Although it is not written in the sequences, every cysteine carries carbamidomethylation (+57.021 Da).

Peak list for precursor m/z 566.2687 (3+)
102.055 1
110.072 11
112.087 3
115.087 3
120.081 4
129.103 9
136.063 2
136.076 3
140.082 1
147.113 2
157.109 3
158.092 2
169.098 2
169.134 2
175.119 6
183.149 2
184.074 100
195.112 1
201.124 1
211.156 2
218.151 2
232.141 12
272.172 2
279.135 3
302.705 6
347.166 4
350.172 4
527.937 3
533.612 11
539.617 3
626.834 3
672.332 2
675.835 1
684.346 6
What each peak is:
232.141,y2
110.072,imm(H)
533.612,precursor-H3PO4(3+)
175.119,y1
684.346,b12-H3PO4(2+)
120.081,b2-NH3(2+)
347.166,y3
157.109,y1-H2O
112.087,imm(R-NH3)
626.834,b11-H3PO4(2+)
158.092,y1-NH3
672.332,y12-H3PO4(2+)
102.055,imm(E)
Interpretation: RVPPPREHS[Phospho]VDDGR
Probability correct: 0.90
Chemical formula: C67H110N25O25P
Error: +0.0 ppm
Cleavages seen: 3 of 13
Protein match: DUF8035 domain-containing protein (NCU05527, Q7S6R3)
Protein positions: 70-83
Residues the ladder does not order: R1-D11

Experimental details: The sample was sourced from Neurospora crassa. Conditions of this sample: strain: FGSC 2489; genotype: wild type; medium: Vogel's salts, pre-grown on 2% sucrose; treatment: D-galacturonic acid + L-rhamnose; dose: 1 mM each; time: 2 minute; extract: IMAC phosphopeptide enrichment. enzyme=trypsin. Instrument = Q Exactive.